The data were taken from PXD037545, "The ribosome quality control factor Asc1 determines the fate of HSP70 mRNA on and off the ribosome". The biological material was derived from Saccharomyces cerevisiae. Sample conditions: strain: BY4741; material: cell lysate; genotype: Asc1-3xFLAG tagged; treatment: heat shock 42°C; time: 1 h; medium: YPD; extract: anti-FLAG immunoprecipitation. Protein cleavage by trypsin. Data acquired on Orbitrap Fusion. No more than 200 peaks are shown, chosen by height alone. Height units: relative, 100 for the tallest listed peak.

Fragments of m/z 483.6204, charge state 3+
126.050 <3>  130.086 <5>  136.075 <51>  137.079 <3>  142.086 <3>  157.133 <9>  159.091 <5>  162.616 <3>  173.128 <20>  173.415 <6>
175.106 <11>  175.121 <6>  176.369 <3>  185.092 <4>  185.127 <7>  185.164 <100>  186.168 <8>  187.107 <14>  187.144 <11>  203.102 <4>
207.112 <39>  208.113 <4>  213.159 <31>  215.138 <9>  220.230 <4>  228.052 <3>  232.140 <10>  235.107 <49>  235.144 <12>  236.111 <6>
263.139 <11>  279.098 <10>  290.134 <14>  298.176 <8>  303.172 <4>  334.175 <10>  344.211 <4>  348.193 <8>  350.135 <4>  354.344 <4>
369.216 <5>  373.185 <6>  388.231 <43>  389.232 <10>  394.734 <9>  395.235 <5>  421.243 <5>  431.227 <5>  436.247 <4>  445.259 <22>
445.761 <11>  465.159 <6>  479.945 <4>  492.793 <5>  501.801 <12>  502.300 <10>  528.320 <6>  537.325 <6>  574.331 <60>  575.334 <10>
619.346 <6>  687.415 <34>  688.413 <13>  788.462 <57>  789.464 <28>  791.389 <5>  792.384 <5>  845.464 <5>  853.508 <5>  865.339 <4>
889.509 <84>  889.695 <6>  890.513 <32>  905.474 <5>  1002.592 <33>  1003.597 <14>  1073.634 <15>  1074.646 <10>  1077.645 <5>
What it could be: {"IVYALTTIK[Carboxymethyl]GVGR": 0.75, "something unlisted": 0.25}
Assignments: 136.08: imm Y, 137.08: imm Y iso1, 157.13: internal AL-CO, 175.11: internal TT-CO, 175.12: y1, 185.09: internal TT-H2O, 185.13: internal AL, 185.16: a2, 186.17: a2 iso1, 187.14: internal LT-CO, 203.10: internal TT, 207.11: internal YA-CO, 208.11: internal YA-CO iso1, 213.16: b2, 215.14: internal LT, 232.14: y2, 235.11: internal YA, 235.14: internal VY-CO, 236.11: internal YA iso1, 263.14: internal VY, 334.18: internal VYA, 344.21: y6++, 348.19: internal YAL, 388.23: y4, 389.23: y4 iso1, 394.73: y7++, 395.24: y7++ iso1, 445.26: y8++, 445.76: y8++ iso1, 492.79: y9-H2O++, 501.80: y9++, 502.30: y9++ iso1, 528.32: y10-H2O++, 537.33: y10++, 574.33: y5, 575.33: y5 iso1, 687.42: y6, 688.41: y6 iso1, 788.46: y7, 789.46: y7 iso1, 889.51: y8, 890.51: y8 iso1, 1002.59: y9, 1003.60: y9 iso1, 1073.63: y10, 1074.65: y10 iso1